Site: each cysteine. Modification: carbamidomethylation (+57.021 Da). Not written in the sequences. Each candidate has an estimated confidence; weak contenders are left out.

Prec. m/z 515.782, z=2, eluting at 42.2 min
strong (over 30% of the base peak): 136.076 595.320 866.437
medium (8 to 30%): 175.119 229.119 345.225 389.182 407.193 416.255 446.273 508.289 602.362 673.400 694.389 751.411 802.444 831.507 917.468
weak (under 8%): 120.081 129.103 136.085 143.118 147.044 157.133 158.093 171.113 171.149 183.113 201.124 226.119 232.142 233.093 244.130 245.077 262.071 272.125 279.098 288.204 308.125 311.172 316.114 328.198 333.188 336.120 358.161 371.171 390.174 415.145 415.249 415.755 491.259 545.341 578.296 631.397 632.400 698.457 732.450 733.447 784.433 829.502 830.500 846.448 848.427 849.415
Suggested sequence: LDEAGVLTGR (0.99)
Molecular formula: C43H75N13O16; Monoisotopic mass: 1029.5455 Da; Bond coverage: 9 of 9; Measured neutral mass: 1029.549 Da; Termini: one end was not made by the enzyme; Residues the ladder does not order: none
Identified fragments:
y1: 175.119
y2: 232.142
y3: 333.188
y4: 446.273
y5: 545.341
y6: 602.362
y7: 673.400
y8: 802.444
y9: 917.468
b2: 229.119
b3: 358.161
y1-NH3: 158.093
y7-H2O²⁺: 328.198
y8-H2O: 784.433
a2: 201.124

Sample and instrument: Sample organism: Moorella thermoacetica ATCC 39073. Proteolysis: trypsin. Instrument: Orbitrap Fusion Lumos, HCD.